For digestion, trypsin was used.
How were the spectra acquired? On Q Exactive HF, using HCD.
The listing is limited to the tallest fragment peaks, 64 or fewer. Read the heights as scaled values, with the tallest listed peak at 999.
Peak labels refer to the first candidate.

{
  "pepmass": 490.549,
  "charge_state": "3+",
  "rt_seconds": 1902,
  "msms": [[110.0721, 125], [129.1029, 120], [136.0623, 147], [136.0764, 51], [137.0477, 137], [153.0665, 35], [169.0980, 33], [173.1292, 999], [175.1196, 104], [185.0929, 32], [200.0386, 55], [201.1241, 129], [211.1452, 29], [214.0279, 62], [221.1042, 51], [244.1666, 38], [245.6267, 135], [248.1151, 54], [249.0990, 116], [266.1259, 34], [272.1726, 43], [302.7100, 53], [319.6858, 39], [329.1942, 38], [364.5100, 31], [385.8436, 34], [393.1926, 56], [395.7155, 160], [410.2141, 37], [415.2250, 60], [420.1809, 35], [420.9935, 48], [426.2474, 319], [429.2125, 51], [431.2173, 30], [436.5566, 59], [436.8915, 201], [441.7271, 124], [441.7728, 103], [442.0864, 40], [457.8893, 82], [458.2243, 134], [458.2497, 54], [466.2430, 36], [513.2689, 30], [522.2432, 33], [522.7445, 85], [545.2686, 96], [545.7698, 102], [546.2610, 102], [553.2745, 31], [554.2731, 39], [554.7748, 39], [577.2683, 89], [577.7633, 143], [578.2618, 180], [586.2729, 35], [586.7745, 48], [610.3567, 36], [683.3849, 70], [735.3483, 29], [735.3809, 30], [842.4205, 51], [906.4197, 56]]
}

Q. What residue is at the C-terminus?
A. Residue: arginine (R).

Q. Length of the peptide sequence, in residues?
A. 12 residues.

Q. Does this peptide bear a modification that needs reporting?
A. Yes, the peptide has phosphorylation on S7, oxidation on M8 and oxidation on M11.

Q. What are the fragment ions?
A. 175.1196 [y1], 393.1926 [y3], 245.6267 [y4 2+], 201.1241 [b2], 466.2430 [b4], 553.2745 [b5], 153.0665 [y2-NH3 2+], 329.1942 [y3-CH4SO], 426.2474 [y4-CH4SO], 906.4197 [y8-H3PO4], 522.2432 [y9-H3PO4 2+], 586.2729 [y10-H3PO4 2+], 735.3809 [b7-H3PO4], 173.1292 [a2], 457.8893 [prec-H3PO4 3+], 110.0721 [Imm-H], 458.2243 [prec-H3PO4 3+ isotope], 586.7745 [y10-H3PO4 2+ isotope]

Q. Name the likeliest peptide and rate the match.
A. SIQHSIS[+79.9663]M[+15.9949]PAM[+15.9949]R
Probability: 95%
Competing matches: SIQHS[+79.9663]ISM[+15.9949]PAM[+15.9949]R [5%]

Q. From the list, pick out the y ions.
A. y1, y3 and y4.